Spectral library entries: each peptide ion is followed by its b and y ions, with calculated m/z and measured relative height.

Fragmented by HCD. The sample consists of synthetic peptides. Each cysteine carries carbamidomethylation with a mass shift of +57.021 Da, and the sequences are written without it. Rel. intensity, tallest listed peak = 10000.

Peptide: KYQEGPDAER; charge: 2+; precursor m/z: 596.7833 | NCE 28
175.119; 3752 = y1
292.166; 1808 = b2
375.199; 4285 = y3
420.224; 1171 = b3
451.204; 423 = y8++
532.736; 1214 = y9++
549.267; 722 = b4
587.278; 7710 = y5
644.300; 6411 = y6
773.342; 4512 = y7
818.368; 2517 = b7
901.401; 7900 = y8
1018.448; 620 = b9
1064.464; 10000 = y9

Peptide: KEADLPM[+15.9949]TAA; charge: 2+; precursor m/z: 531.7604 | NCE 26
161.092; 2620 = y2
258.145; 371 = b2
262.140; 1274 = y3
327.676; 2195 = b6++
329.182; 710 = b3
401.194; 5669 = b7++
409.175; 251 = y4
444.209; 1327 = b4
451.718; 4263 = b8++
487.237; 1730 = b9++
506.228; 5698 = y5
557.293; 10000 = b5
619.312; 453 = y6
654.346; 1054 = b6
801.381; 4851 = b7
902.429; 4597 = b8
973.466; 582 = b9

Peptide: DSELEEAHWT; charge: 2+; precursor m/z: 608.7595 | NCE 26
120.066; 723 = y1
203.066; 3669 = b2
306.145; 994 = y2
332.109; 8794 = b3
386.667; 265 = y6++
443.204; 3486 = y3
443.209; 3486 = y7++
445.193; 2489 = b4
507.730; 428 = y8++
514.241; 3096 = y4
551.246; 242 = y9++
574.235; 1010 = b5
643.283; 5562 = y5
703.278; 335 = b6
772.326; 10000 = y6
774.315; 260 = b7
885.410; 7217 = y7
911.374; 562 = b8
1014.453; 1884 = y8
1097.453; 230 = b9
1101.485; 68 = y9

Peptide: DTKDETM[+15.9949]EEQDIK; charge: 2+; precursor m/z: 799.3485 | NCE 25
147.113; 1831 = y1
217.082; 72 = b2
260.197; 5845 = y2
345.177; 684 = b3
375.224; 772 = y3
460.204; 1407 = b4
503.282; 1005 = y4
589.246; 1235 = b5
632.325; 879 = y5
669.754; 1094 = b11++
690.294; 410 = b6
691.311; 4216 = y11++
726.296; 312 = b12++
741.835; 10000 = y12++
761.368; 736 = y6
837.329; 412 = b7
908.403; 828 = y7
966.372; 461 = b8
1009.451; 1670 = y8
1095.415; 523 = b9
1138.493; 1052 = y9
1223.473; 569 = b10
1253.520; 2465 = y10
1338.500; 2866 = b11
1451.584; 792 = b12

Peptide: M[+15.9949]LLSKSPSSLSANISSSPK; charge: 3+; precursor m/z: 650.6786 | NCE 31
147.113; 2145 = y1
244.166; 3982 = y2
261.127; 5381 = b2
331.198; 1571 = y3
374.211; 3945 = b3
418.230; 1368 = y4
430.731; 398 = b8++
461.243; 724 = b4
474.247; 591 = b9++
505.262; 5996 = y5
589.338; 421 = b5
618.346; 2876 = y6
637.833; 641 = y13++
676.370; 1132 = b6
681.349; 767 = y14++
732.389; 5078 = y7
766.903; 455 = b15++
788.912; 1201 = y16++
803.426; 4497 = y8
810.419; 394 = b16++
845.455; 2859 = y17++
890.458; 10000 = y9
947.487; 1868 = b9
1003.542; 1471 = y10
1060.571; 638 = b10
1090.574; 901 = y11
1274.659; 1772 = y13
1361.691; 717 = y14

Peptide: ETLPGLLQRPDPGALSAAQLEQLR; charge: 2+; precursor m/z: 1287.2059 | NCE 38
175.119; 1479 = y1
231.098; 361 = b2
288.203; 311 = y2
344.182; 157 = b3
416.262; 971 = y3
498.256; 185 = b5
611.340; 141 = b6
658.388; 220 = y5
723.391; 224 = b14++
724.424; 143 = b7
786.447; 240 = y6
857.484; 253 = y7
861.468; 314 = y16++
928.521; 175 = y8
1008.584; 654 = b9
1015.553; 287 = y9
1128.637; 163 = y10
1220.663; 7627 = b11
1222.685; 786 = y23++
1256.696; 213 = y12
1353.749; 10000 = y13
1565.828; 889 = y15

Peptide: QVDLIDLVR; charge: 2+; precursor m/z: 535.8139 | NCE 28
175.119; 1251 = y1
228.134; 1875 = b2
274.187; 937 = y2
308.195; 197 = y5++
343.161; 571 = b3
364.737; 349 = y6++
387.271; 2280 = y3
422.250; 168 = y7++
456.245; 360 = b4
471.785; 42 = y8++
502.298; 10000 = y4
569.329; 96 = b5
615.382; 7598 = y5
684.356; 50 = b6
728.466; 1603 = y6
843.493; 6592 = y7
896.509; 22 = b8
942.562; 467 = y8

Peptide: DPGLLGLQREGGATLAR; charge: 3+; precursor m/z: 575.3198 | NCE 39
175.119; 5425 = y1
213.087; 3933 = b2
246.156; 663 = y2
270.108; 5933 = b3
359.240; 301 = y3
383.193; 1370 = b4
460.288; 415 = y4
465.759; 417 = y9++
496.277; 606 = b5
529.789; 637 = y10++
540.296; 646 = b10++
586.331; 1252 = y11++
588.346; 322 = y6
597.317; 325 = b12++
614.841; 9888 = y12++
645.368; 1805 = y7
671.383; 10000 = y13++
727.926; 3154 = y14++
756.436; 6313 = y15++
774.410; 1801 = y8
775.420; 396 = b16++

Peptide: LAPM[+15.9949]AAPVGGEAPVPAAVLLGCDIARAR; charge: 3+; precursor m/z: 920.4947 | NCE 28
175.119; 473 = y1
185.128; 184 = b2
246.156; 91 = y2
282.181; 128 = b3
293.693; 221 = y5++
429.217; 180 = b4
500.254; 728 = b5
571.291; 1344 = b6
586.378; 689 = y5
657.869; 72 = y12++
701.405; 87 = y6
741.914; 346 = y14++
767.412; 92 = b8
791.448; 63 = y15++
824.433; 91 = b9
839.975; 805 = y16++
875.493; 1091 = y17++
918.457; 163 = y8
940.015; 294 = y18++
968.525; 599 = y19++
997.036; 1980 = y20++
1046.570; 535 = y21++
1095.097; 10000 = y22++
1130.615; 1094 = y23++
1144.625; 62 = y10
1166.134; 925 = y24++
1239.651; 139 = y25++
1288.178; 87 = y26++
1482.821; 107 = y14